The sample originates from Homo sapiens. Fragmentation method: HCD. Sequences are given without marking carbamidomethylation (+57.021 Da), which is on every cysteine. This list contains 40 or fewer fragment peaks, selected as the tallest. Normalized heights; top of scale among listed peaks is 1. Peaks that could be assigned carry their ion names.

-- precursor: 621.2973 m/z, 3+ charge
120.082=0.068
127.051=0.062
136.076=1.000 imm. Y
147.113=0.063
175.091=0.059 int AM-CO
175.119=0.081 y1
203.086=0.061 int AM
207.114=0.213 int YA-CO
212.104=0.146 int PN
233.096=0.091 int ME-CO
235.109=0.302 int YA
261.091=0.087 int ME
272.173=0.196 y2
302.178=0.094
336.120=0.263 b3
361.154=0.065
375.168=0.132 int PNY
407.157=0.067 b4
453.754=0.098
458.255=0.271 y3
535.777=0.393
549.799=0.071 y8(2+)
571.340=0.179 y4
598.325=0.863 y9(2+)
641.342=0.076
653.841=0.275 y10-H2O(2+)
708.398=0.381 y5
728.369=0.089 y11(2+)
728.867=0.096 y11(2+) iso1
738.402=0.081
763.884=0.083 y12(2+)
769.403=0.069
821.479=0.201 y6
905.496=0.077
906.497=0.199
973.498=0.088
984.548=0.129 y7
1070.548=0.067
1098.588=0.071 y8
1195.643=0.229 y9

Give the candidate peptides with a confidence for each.
GDYAMEPNYLHIWPR
Chance of being right: 99%
Next best: -

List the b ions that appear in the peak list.
b3 and b4.

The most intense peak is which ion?
m/z 136.076 corresponds to imm. Y, i.e. the immonium ion of tyrosine.